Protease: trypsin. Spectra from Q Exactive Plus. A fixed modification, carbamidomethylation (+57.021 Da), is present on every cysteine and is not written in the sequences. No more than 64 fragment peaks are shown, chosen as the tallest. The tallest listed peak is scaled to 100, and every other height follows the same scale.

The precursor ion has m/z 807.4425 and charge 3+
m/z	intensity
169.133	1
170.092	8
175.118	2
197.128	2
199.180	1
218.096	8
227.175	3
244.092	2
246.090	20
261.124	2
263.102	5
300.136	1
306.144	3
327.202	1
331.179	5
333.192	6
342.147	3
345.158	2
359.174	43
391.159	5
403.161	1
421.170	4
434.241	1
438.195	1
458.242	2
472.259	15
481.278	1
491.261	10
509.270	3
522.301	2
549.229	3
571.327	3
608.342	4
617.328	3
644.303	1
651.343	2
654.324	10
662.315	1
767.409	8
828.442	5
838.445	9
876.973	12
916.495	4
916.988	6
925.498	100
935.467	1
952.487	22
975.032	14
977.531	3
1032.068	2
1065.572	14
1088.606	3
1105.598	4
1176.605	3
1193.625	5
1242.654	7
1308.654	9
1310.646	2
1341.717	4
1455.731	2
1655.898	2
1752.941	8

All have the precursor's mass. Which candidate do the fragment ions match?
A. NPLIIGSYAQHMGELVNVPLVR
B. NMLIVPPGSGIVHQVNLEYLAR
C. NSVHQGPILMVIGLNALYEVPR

B fits best. Matched ions (b and y): 2 for A, 17 for B and 2 for C.

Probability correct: 99%
Annotated peaks:
* 925.498 = y17^2
* 359.174 = b3
* 246.090 = b2
* 472.259 = b4
* 975.032 = y18^2
* 876.973 = y16^2
* 218.096 = a2
* 1752.941 = y16
* 1242.654 = y10
* 916.988 = y17-NH3^2
* 828.442 = y15^2
* 331.179 = a3
* 1341.717 = y11
* 1105.598 = y9
* 916.495 = y17-H2O^2
* 227.175 = int. LI
* 571.327 = b5
* 977.531 = y8
* 509.270 = int. PPGSGI
* 342.147 = b3-NH3
* 197.128 = int. VP
* 522.301 = y4
* 651.343 = y5
* 175.118 = y1
* 1655.898 = y15
* 199.180 = int. LI-CO
* 327.202 = int. VNL
* 169.133 = int. VP-CO